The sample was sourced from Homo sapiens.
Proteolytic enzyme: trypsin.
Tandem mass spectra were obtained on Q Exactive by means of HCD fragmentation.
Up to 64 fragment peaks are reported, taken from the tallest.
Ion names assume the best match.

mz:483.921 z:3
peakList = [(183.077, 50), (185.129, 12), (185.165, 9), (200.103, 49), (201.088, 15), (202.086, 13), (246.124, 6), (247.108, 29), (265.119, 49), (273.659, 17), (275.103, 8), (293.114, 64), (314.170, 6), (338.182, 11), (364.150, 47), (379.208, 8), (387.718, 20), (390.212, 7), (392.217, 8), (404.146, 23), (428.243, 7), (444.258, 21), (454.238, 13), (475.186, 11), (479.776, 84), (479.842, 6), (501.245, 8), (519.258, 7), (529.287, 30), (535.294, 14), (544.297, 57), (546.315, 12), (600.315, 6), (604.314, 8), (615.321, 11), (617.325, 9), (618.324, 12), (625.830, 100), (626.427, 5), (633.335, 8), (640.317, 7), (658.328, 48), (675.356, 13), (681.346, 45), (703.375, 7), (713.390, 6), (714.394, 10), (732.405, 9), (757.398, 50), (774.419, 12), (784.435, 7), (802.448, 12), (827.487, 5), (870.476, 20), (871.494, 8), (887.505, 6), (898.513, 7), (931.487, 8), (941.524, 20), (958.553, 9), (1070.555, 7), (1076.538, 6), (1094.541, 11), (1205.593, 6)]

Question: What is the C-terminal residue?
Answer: R, that is, arginine.

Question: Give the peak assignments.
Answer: 546.315 = y4 | 273.659 = y4²⁺ | 675.356 = y5 +E | 338.182 = y5²⁺ | 774.419 = y6 +V | 387.718 = y6²⁺ | 887.505 = y7 +L | 444.258 = y7²⁺ | 958.553 = y8 +A | 479.776 = y8²⁺ | 544.297 = y9²⁺ +E | 625.830 = y10²⁺ +Y | 200.103 = b2 +AQ | 428.243 = y3-NH3 | 529.287 = y4-NH3 | 379.208 = y6-NH3²⁺ | 870.476 = y7-NH3 | 941.524 = y8-NH3 | 1070.555 = y9-NH3 | 535.294 = y9-H2O²⁺ | 681.346 = y11-NH3²⁺ | 183.077 = b2-NH3 | 475.186 = b4-NH3 | 658.328 = b6-H2O | 757.398 = b7-H2O | 185.129 = internal-AL | 201.088 = internal-EA | 265.119 = internal-YE-CO | 275.103 = internal-YE-H2O | 293.114 = internal-YE | 314.170 = internal-EAL | 364.150 = internal-YEA | 501.245 = internal-ETNR

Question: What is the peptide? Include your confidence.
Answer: AQYEALVETNRR (99%)

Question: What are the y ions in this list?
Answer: y4, y5, y6, y7, y8, y9 and y10.

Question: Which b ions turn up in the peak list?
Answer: b2.